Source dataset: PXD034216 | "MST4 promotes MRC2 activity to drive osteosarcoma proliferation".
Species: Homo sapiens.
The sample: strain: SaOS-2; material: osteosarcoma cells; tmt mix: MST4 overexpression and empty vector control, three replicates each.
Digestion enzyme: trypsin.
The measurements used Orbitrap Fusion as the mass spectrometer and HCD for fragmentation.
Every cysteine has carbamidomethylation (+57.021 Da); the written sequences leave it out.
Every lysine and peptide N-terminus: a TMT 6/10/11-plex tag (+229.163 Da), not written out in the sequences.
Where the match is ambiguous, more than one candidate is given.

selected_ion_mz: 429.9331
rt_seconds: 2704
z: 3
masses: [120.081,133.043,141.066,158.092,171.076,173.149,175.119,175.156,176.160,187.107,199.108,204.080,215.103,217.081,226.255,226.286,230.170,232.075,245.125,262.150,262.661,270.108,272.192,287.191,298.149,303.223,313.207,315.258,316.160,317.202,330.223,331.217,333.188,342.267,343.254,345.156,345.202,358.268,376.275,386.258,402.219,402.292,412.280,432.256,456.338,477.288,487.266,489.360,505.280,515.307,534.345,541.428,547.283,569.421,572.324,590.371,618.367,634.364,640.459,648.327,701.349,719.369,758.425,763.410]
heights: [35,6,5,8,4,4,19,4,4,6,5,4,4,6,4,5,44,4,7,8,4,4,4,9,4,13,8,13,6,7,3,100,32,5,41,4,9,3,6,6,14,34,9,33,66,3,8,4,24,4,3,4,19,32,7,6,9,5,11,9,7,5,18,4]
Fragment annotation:
* 175.12 = y(1) +R
* 262.15 = y(2) +S
* 333.19 = y(3) +A
* 432.26 = y(4) +V
* 547.28 = y(5) +D
* 648.33 = y(6) +T
* 719.37 = y(7) +A
* 343.25 = b(1) +I
* 456.34 = b(2) +L
* 569.42 = b(3) +I
* 640.46 = b(4) +A
* 158.09 = y(1)-NH3
* 245.13 = y(2)-NH3
* 316.16 = y(3)-NH3
* 315.26 = a(1)
* 541.43 = a(3)
* 230.17 = whole tag
Plausible peptides:
- ILIATDVASR [50%]
- ILLATDVASR [50%]
Precursor neutral mass: 1286.777 Da